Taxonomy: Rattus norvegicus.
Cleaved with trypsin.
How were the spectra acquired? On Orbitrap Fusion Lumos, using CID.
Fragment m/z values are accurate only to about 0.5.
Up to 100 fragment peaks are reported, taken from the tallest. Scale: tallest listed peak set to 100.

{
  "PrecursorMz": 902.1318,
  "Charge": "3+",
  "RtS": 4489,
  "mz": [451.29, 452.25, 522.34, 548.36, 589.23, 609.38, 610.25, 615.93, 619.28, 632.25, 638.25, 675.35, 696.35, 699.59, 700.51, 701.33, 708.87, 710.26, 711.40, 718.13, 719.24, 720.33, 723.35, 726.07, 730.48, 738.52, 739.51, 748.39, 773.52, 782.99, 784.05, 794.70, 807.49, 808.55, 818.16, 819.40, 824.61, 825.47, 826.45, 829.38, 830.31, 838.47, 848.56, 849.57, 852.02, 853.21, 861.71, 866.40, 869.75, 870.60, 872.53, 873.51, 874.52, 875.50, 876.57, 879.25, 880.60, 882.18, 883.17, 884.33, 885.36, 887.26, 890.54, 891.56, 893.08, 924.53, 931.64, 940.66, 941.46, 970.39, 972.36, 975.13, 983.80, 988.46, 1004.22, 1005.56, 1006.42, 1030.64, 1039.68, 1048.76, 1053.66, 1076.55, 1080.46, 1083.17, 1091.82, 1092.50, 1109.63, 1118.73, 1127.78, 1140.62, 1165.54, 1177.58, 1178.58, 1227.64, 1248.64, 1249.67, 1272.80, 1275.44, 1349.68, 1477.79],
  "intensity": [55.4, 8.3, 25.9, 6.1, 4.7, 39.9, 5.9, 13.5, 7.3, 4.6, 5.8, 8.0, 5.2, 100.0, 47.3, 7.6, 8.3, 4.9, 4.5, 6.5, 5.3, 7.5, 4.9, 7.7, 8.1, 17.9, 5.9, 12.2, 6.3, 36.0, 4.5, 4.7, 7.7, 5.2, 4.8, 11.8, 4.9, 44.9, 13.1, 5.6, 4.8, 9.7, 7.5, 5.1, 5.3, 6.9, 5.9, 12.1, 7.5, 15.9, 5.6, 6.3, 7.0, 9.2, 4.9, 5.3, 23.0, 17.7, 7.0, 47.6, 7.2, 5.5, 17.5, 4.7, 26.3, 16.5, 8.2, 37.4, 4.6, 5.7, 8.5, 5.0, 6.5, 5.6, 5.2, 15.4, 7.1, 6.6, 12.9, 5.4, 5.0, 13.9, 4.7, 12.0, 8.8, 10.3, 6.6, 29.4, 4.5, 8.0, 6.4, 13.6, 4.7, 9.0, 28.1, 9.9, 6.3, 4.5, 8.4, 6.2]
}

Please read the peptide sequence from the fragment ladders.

The precursor ion (m/z 902.1318, charge 3+) has a neutral mass of 2703.374 Da.

y ions, from the C-terminus, starting at water plus a proton (19.018):
y1 451.29: +432.27 = K(+304.21)
y2 522.34: +71.05 = A
y3 609.38: +87.04 = S
y4 738.52: +129.14 = E
y5 825.47: +86.95 = S
y6 924.53: +99.06 = V
y7 1053.66: +129.13 = E
y8 1140.62: +86.96 = S
y9 1227.64: +87.02 = S
End of the y ladder to MH+: 1476.74 = a gap, not read here

Series: b; read from: N-terminus; start: a proton (1.007):
b? 619.28: +618.27 = a gap, perhaps Q + W, after taking off the terminal +304.21
b? 748.39: +129.11 = E
b? 819.40: +71.01 = A
b? 1005.56: +186.16 = a gap, perhaps W, or A + D, or E + G, or S + V
b? 1076.55: +70.99 = A
b? 1177.58: +101.03 = T
b? 1248.64: +71.06 = A
b? 1349.68: +101.04 = T
b? 1477.79: +128.11 = Q

These singly charged ions give only part of the sequence: [618.27 Da]EA[186.16 Da]ATATQSSEVSESAK[TMTpro].

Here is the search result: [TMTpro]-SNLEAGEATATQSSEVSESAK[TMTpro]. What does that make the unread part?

[TMTpro]-SNL weighs 618.366, for the gap of 618.27.
GE weighs 186.064, for the gap of 186.16.
Peptide mass: 2703.370 Da (calculated).

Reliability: 0.99
Identified fragments:
mz,ion
451.29,y1 +K[TMTpro]
522.34,y2 +A
609.38,y3 +S
738.52,y4 +E
825.47,y5 +S
924.53,y6 +V
1053.66,y7 +E
1140.62,y8 +S
1227.64,y9 +S
619.28,b3 +[TMTpro]-SNL
748.39,b4 +E
819.40,b5 +A
1005.56,b7 +GE
1076.55,b8 +A
1177.58,b9 +T
1248.64,b10 +A
1349.68,b11 +T
675.35,b11^2+
1477.79,b12 +Q
782.99,b13^2+ +S
940.66,b16^2+ +SEV
1092.50,b19^2+ +SES
807.49,y5-H2O
988.46,b7-NH3
615.93,b10-H2O^2+
882.18,b15-H2O^2+
931.64,b16-H2O^2+
1039.68,b18-H2O^2+
1083.17,b19-H2O^2+
1118.73,b20-H2O^2+
730.48,b12-H2O^2+ or b4-H2O
452.25,y1 isotope
610.25,y3 isotope
1006.42,b7 isotope
1178.58,b9 isotope
1249.67,b10 isotope